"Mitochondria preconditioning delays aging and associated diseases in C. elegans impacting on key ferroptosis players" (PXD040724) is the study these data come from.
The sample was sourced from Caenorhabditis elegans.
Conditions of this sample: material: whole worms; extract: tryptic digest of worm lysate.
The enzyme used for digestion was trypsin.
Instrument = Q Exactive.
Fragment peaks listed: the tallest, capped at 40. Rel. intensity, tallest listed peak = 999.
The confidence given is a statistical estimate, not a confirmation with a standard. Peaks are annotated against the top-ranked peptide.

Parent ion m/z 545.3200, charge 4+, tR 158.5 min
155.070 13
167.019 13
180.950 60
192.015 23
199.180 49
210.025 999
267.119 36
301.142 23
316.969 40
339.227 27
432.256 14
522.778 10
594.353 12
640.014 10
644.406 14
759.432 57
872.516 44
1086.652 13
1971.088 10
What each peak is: y3 432.256, y5 644.406, y6 759.432, y7 872.516, y9 1086.652, y10++ 594.353, a2 199.180
Possible identities: {"LIDLHTNIATTLLDVIKER": 0.90}
Modifications: none | Error: +4.1 ppm | Share of listed intensity explained: 14% | Bond coverage: 6 of 18 | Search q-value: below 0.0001 | Residues whose order the peaks leave open: L1-A9, T11-L12, V15-I16, K17-R19